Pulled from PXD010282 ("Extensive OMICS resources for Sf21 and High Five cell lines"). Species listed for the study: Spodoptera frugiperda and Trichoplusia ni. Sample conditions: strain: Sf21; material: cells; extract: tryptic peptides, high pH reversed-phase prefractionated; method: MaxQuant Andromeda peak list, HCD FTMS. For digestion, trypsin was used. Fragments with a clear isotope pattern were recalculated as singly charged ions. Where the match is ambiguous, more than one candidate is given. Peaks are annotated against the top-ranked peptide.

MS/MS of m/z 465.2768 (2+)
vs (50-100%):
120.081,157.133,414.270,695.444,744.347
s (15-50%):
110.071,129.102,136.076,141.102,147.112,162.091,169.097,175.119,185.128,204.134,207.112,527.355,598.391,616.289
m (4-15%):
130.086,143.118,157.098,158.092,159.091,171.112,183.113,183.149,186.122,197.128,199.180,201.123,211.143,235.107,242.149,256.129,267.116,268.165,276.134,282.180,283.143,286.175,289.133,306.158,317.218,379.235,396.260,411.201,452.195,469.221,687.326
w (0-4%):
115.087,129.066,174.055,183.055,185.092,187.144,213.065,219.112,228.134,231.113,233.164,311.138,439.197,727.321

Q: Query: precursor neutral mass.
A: Take the m/z, subtract 1.00728, multiply what remains by 2, and you get 928.539 Da.

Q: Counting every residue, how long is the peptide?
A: Its length is 9 residues.

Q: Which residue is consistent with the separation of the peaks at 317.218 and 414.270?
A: The distance between the peaks is 97.052, which fits the residue mass of proline (P), 97.053.

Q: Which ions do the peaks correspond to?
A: 120.08 is imm F, 414.27 is y4, 695.44 is y7, 207.11 is a2, 204.13 is y2, 129.10 is y1-H2O, 598.39 is y6, 147.11 is y1, 527.36 is y5, 282.18 is internal-PAI, 130.09 is y1-NH3, 235.11 is b2, 379.24 is internal-PAIP, 186.12 is y2-H2O, 268.17 is internal-PLG, 317.22 is y3, 396.26 is y4-H2O, 256.13 is internal-SPA

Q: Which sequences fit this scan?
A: FSPAIPLGK
Match probability: 99%
Other candidates: none in contention

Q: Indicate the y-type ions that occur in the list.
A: y1, y2, y3, y4, y5, y6 and y7.

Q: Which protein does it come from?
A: Protein PRRC1 (LOC118266379, A0A9R0EUZ5, Spodoptera frugiperda), residues 95 to 103 (other genes whose proteins hold it: 1).

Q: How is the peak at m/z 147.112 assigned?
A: m/z 147.112 is y1: the last residue (K), charge 1+.